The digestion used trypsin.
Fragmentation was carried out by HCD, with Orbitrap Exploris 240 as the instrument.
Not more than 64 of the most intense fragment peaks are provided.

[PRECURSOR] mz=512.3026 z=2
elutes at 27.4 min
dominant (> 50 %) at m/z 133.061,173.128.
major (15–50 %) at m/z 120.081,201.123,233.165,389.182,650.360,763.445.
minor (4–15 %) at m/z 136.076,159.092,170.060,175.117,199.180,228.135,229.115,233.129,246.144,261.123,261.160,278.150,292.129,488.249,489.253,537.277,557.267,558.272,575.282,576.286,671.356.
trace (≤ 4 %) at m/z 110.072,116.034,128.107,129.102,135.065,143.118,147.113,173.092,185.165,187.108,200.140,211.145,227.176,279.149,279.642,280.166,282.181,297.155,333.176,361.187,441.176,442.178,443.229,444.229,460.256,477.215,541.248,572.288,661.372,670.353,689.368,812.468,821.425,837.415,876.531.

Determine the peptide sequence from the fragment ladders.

At charge 2+, a precursor m/z of 512.3026 gives a neutral mass of 1022.591 Da.

y series from the C-terminal end, starting value H2O + H+ (19.018):
y1 175.117: +156.099 = R
y? 537.277: +362.160 = an unread stretch
y? 650.360: +113.083 = L/I
y? 763.445: +113.085 = L/I
y? 876.531: +113.086 = L/I
From the last y ion up to MH+: 147.07 = F

Together the steps give FLLL{362.160}R, with each open stretch written as its mass. L = Leu or Ile.

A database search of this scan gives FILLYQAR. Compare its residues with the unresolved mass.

YQA accounts for the 362.160 gap (calc. 362.159).
Its calculated mass is 1022.591 Da, and the precursor gives 1022.591.

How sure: fairly high
Fragment matches: Imm-F (120.08); Imm-Y (136.08); y1 (175.12); a2 (233.17); b2 (261.16); y4 (537.28); y5 (650.36); y6 (763.45); y7 (876.53)